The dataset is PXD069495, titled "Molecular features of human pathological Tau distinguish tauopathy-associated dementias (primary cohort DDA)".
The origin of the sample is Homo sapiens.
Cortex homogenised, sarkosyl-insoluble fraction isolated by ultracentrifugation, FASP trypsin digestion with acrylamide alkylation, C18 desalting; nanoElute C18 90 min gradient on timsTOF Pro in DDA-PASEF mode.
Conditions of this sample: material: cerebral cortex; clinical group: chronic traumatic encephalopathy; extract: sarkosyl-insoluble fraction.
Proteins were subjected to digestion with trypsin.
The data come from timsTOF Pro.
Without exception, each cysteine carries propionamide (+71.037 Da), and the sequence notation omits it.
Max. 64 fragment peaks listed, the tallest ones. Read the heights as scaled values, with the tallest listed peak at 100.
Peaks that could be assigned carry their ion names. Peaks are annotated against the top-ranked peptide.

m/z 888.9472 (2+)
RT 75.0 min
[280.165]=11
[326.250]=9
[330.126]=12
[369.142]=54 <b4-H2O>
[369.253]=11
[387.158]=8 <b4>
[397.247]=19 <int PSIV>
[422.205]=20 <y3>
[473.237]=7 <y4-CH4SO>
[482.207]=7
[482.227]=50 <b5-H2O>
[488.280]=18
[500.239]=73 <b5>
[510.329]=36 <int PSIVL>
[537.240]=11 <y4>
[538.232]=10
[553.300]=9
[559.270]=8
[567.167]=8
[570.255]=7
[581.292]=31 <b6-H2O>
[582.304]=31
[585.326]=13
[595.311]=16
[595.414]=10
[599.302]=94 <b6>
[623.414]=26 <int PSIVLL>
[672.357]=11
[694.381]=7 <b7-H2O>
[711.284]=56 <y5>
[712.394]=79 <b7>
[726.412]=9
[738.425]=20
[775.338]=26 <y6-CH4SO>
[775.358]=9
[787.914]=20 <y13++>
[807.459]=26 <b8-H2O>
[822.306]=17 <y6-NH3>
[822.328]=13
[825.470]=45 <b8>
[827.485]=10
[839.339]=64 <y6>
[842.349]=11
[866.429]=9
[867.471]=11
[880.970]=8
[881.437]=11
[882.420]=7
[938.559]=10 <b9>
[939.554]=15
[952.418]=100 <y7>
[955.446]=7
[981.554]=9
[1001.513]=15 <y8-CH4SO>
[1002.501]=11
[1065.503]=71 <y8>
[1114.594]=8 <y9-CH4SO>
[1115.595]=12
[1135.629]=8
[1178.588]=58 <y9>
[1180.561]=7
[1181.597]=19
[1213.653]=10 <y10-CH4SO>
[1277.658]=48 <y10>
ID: SDPSIVLLLQCDM[Oxidation]QK (prob. 99%)
Chemical formula: C75H129N19O26S2
Calculated monoisotopic mass: 1775.8798 Da
Mass error: +0.1 ppm
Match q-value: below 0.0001
Protein match: Hippocalcin-like protein 4 (HPCAL4, Q9UM19)
Location: 177-191